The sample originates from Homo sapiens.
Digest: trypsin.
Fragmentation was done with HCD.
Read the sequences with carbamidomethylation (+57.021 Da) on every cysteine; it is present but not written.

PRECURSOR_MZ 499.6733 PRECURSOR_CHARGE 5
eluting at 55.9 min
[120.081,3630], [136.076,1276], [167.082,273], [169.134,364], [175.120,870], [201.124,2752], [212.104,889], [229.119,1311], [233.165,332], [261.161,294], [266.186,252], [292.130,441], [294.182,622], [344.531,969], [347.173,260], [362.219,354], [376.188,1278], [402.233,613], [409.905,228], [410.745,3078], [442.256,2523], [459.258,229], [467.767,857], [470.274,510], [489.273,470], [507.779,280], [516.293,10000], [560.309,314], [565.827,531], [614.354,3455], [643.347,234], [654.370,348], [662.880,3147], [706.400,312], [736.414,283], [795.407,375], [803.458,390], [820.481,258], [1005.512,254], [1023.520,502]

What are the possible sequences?
DLFIATYQAFPPVPNPPRPPTR (99%)

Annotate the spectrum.
imm F = 120.081 | imm Y = 136.076 | y(1) = 175.120 | a(2) = 201.124 | internal PN = 212.104 | b(2) = 229.119 | internal LF-CO = 233.165 | internal LF = 261.161 | internal YQ = 292.130 | internal PPV = 294.182 | y(9)+++ = 344.531 | internal QAF = 347.173 | y(6)++ = 362.219 | b(3) = 376.188 | y(7)-NH3++ = 402.233 | y(11)+++ = 409.905 | y(7)++ = 410.745 | y(12)+++ = 442.256 | y(8)-NH3++ = 459.258 | y(8)++ = 467.767 | y(4) = 470.274 | b(4) = 489.273 | y(9)-NH3++ = 507.779 | y(9)++ = 516.293 | b(5) = 560.309 | y(10)++ = 565.827 | y(11)++ = 614.354 | b(6)-H2O = 643.347 | y(12)-NH3++ = 654.370 | y(12)++ = 662.880 | y(6)-NH3 = 706.400 | y(13)++ = 736.414 | y(7)-NH3 = 803.458 | y(7) = 820.481 | b(9)-H2O = 1005.512 | b(9) = 1023.520